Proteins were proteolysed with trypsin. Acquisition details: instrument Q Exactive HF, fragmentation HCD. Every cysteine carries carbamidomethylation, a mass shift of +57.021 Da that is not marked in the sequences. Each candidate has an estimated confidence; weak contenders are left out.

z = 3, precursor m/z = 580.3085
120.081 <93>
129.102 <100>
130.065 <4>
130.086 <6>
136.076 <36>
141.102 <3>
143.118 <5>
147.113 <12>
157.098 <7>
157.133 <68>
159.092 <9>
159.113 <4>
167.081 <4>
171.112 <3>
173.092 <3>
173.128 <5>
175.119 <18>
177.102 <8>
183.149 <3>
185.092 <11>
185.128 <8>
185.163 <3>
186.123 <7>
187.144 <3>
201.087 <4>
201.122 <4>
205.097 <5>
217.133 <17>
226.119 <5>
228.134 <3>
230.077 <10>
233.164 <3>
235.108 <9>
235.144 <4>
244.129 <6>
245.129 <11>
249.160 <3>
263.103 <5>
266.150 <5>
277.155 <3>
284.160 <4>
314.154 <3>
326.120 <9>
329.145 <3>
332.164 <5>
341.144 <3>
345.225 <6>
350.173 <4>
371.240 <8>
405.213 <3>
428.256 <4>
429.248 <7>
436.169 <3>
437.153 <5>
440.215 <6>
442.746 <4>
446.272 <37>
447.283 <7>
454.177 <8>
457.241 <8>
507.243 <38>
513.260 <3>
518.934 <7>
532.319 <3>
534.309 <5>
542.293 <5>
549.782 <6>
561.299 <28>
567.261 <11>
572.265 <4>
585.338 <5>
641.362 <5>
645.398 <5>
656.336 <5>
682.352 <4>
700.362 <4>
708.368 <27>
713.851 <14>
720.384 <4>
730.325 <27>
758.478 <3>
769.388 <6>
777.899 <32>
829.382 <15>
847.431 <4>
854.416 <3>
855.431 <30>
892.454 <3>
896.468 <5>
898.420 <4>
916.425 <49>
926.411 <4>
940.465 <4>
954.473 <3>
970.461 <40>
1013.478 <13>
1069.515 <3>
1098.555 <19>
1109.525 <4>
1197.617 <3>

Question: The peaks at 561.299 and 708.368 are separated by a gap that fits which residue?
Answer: Observed difference: 147.069. Matching residue: phenylalanine (F). Residue mass: 147.068.

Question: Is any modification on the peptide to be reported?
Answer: No, there is none to report.

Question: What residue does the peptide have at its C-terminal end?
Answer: Arginine, R.

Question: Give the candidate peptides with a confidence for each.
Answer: AIKDNVKDFFDTGIR
How sure: 0.99

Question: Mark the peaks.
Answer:
175.119  y1
345.225  y3
446.272  y4
561.299  y5
708.368  y6
855.431  y7
970.461  y8
1098.555  y9
549.782  y9²⁺
1197.617  y10
656.336  y11²⁺
713.851  y12²⁺
777.899  y13²⁺
518.934  y13³⁺
185.128  b2
542.293  b5
641.362  b6
442.746  b8²⁺
429.248  y4-NH3
769.388  y13-NH3²⁺
157.133  a2
143.118  int(GI-CO)
171.112  int(GI)
230.077  int(DN)
235.108  int(DF-CO)
244.129  int(KD)
263.103  int(DF)
329.145  int(DNV)
457.241  int(KDNV)
120.081  immonium F